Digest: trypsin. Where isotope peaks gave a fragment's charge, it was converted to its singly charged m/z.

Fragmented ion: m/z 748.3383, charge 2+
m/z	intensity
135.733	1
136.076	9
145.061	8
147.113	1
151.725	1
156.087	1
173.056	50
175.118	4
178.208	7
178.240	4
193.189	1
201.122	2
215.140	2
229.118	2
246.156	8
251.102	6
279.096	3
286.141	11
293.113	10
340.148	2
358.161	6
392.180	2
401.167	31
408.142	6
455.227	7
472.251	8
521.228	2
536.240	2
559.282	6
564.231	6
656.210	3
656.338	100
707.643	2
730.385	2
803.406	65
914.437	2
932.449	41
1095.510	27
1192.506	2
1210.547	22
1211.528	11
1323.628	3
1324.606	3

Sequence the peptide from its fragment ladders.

The uncharged mass of the precursor at m/z 748.3383 (2+) is 1494.662 Da.

Series: y; read from: C-terminus; start: water plus a proton (19.018):
y1 175.118: +156.100 = R
y2 246.156: +71.038 = A
y4 472.251: +226.095 = possibly E + P
y5 559.282: +87.031 = S
y6 656.338: +97.056 = P
y7 803.406: +147.068 = F
y8 932.449: +129.043 = E
y9 1095.510: +163.061 = Y
y10 1210.547: +115.037 = D
y11 1323.628: +113.081 = L/I
Gap from the last y ion to MH+: 172.04 = possibly D + G

b ladder as read from the N-terminus, with a proton (1.007) as the base:
b? 173.056: +172.049 = possibly D + G
b? 286.141: +113.085 = L/I
b? 401.167: +115.026 = D
b? 564.231: +163.064 = Y

Combined: [172.049]LDYEFPS[226.095]AR. These steps give only the mass of each gap. Read L as L or I.

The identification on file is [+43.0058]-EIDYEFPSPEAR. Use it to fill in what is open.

172.049: [+43.0058]-E, 172.048 by calculation
226.095: PE, 226.095 by calculation
Calculated mass 1494.663 Da; observed 1494.662 Da.

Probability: 90%
Peak annotations:
* 656.338 = y6
* 803.406 = y7
* 173.056 = b1
* 932.449 = y8
* 401.167 = b3
* 1095.510 = y9
* 1210.547 = y10
* 286.141 = b2
* 293.113 = internal-YE
* 136.076 = imm Y
* 145.061 = a1
* 472.251 = y4
* 246.156 = y2
* 455.227 = y4-NH3
* 408.142 = internal-DYE
* 564.231 = b4
* 559.282 = y5
* 251.102 = internal-DY-CO
* 175.118 = y1
* 1323.628 = y11
* 279.096 = internal-DY
* 914.437 = y8-H2O
* 521.228 = internal-IDYE
* 229.118 = internal-ID
* 392.180 = internal-IDY
* 201.122 = internal-ID-CO